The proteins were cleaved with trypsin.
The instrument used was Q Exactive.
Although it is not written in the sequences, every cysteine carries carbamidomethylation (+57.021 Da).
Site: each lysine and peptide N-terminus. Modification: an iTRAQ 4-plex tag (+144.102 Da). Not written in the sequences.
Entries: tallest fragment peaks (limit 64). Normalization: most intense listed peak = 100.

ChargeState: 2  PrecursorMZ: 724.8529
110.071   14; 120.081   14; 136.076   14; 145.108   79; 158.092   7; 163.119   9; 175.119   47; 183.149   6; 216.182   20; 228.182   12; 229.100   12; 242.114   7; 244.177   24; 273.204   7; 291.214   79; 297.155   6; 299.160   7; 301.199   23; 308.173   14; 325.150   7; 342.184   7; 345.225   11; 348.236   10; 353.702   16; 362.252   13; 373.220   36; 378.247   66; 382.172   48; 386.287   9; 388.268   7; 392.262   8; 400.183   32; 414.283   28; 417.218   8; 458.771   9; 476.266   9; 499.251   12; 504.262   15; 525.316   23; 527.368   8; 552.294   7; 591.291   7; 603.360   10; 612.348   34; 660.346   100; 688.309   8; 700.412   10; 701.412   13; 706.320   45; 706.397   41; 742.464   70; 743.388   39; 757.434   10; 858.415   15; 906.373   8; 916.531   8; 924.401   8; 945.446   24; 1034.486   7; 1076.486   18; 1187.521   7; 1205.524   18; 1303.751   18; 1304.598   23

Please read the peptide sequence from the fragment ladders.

A neutral mass of 1447.691 Da follows from the precursor at m/z 724.8529 with charge 2+.

y ladder as read from the C-terminus, with water plus a proton (19.018) as the base:
y1 291.214: +272.196 = K(+144.10)
y2 378.247: +87.033 = S
y3 525.316: +147.069 = F
y4 612.348: +87.032 = S
y5 743.388: +131.040 = M
y6 858.415: +115.027 = D
y7 945.446: +87.031 = S
y8 1076.486: +131.040 = M
y9 1205.524: +129.038 = E
Difference between MH+ and the last y ion: 243.17 = V with the terminal +144.10

With a proton (1.007) as the starting point, the b ladder from the N-terminus reads:
b1 244.177: +243.170 = V with the terminal +144.10
b2 373.220: +129.043 = E
b3 504.262: +131.042 = M
b4 591.291: +87.029 = S
b5 706.320: +115.029 = D
b7 924.401: +218.081 = possibly A + M(+15.99), or M + S (order not shown)
Whole peptide (MH+, less water) minus the last b ion: 506.29 = a stretch of undetermined residues

Match = VEMSDMSFSK, mass (calc.) = 1447.693 Da.

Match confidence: confident, 99%
What each peak is:
mz,ion
120.081,F immonium
145.108,cleaved tag
216.182,a1
244.177,b1
273.204,y1-H2O
291.214,y1
345.225,a2
373.220,b2
378.247,y2
476.266,a3
504.262,b3
525.316,y3
591.291,b4
612.348,y4
688.309,b5-H2O
706.320,b5
743.388,y5
858.415,y6
924.401,b7
945.446,y7
1076.486,y8
1187.521,y9-H2O
1205.524,y9